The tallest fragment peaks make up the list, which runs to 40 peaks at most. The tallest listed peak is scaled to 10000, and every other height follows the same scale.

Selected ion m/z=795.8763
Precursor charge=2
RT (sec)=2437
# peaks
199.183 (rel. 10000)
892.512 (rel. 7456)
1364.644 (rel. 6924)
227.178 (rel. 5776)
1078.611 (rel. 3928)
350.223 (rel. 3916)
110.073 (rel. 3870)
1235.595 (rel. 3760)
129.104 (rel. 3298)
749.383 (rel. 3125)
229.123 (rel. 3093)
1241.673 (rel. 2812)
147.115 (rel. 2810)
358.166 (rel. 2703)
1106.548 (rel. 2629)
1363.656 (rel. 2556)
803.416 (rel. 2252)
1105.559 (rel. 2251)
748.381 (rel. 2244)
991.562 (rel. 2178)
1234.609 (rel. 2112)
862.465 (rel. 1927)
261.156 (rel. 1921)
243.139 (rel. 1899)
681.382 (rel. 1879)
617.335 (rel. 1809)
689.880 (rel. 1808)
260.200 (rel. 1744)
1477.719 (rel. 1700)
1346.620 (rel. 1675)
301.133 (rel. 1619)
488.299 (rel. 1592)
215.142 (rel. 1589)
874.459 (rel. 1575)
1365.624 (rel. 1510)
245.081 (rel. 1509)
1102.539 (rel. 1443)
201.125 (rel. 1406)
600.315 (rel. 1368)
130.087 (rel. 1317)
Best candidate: IDEMNNAWENLNK, probability 99%
PTMs: none; Elemental formula: C67H103N19O24S; Theoretical neutral mass: 1589.7144 Da; Backbone bonds with an ion: 9 of 12; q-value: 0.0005; Protein: Microtubule-actin cross-linking factor 1, isoforms 6/7 (MACF1, O94854); Position in protein: 2214-2226
Annotation:
ion	m/z
y1-H2O	129.104
y1-NH3	130.087
y1	147.115
a2	201.125
b2	229.123
y2	261.156
b3	358.166
y4	488.299
y5-NH3	600.315
y5	617.335
y6	803.416
y7	874.459
y9	1102.539

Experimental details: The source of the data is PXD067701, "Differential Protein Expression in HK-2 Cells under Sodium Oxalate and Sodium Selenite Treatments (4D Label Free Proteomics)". The biological material was derived from Homo sapiens. The sample: strain: HK-2; material: cells. Cleavage enzyme: trypsin. MS/MS on Q Exactive, fragmentation by HCD.